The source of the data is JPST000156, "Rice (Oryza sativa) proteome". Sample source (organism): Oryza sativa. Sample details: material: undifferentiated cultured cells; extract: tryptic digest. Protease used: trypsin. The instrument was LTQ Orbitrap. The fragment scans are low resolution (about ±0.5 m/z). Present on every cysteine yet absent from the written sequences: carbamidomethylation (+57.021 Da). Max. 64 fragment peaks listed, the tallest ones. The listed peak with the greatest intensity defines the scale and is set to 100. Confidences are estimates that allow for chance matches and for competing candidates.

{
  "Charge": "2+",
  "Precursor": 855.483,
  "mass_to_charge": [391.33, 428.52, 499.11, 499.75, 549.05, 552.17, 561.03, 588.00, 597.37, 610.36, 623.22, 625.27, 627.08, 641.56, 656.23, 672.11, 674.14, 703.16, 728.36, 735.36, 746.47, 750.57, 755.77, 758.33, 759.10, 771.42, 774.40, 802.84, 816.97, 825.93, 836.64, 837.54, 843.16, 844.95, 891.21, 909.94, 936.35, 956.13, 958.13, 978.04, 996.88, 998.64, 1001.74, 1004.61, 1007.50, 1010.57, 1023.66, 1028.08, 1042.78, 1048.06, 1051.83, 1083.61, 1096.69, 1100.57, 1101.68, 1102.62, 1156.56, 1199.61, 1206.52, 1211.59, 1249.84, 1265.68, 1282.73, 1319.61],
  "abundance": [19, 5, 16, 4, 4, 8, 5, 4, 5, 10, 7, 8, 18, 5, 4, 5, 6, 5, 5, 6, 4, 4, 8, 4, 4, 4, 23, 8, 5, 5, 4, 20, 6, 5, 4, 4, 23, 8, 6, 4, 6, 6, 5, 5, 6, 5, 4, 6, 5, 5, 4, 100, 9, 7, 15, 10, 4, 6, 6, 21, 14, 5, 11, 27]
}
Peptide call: AQDLAQPLVAAQIPFK
Match probability: 99%
Elemental formula: C79H128N20O22; Calculated monoisotopic mass: 1708.9512 Da; Backbone bonds with an ion: 9 of 15; Measured neutral mass: 1708.951 Da; Order taken from the database: A1-Q2, D3-L4, P7-L8, A11-Q12, P14-K16
Peak assignments: {"1083.61": "y10", "1319.61": "b13", "936.35": "b9", "774.40": "y7", "1211.59": "y11", "837.54": "b8", "391.33": "y3", "627.08": "b6", "499.11": "b5", "1282.73": "y12", "610.36": "b6-17", "755.77": "y14^2", "1007.50": "b10", "1206.52": "b12", "1265.68": "y12-17"}